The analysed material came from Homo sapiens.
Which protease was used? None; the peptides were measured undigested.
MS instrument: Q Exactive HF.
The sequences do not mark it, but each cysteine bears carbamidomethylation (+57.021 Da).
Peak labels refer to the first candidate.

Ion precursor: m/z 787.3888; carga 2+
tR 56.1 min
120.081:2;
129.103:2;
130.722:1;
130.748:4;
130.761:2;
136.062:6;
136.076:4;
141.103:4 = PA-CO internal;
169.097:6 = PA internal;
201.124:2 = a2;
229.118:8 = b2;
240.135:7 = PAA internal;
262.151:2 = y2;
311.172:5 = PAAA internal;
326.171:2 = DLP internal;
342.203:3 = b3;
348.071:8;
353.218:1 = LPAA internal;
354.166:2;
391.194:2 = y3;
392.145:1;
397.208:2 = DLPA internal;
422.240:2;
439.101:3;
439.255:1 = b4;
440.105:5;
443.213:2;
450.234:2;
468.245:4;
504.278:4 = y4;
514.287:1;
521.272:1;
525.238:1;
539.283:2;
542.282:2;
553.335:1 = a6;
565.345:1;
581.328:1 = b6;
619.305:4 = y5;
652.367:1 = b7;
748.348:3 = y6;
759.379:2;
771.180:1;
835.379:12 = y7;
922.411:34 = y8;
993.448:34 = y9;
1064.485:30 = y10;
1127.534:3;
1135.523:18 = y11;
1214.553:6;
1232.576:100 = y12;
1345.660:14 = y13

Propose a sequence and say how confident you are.
LDLPAAASSEDIERS
Assignment confidence: 99%

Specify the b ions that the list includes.
b2, b3, b4, b6 and b7.

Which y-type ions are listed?
y2, y3, y4, y5, y6, y7, y8, y9, y10, y11, y12 and y13.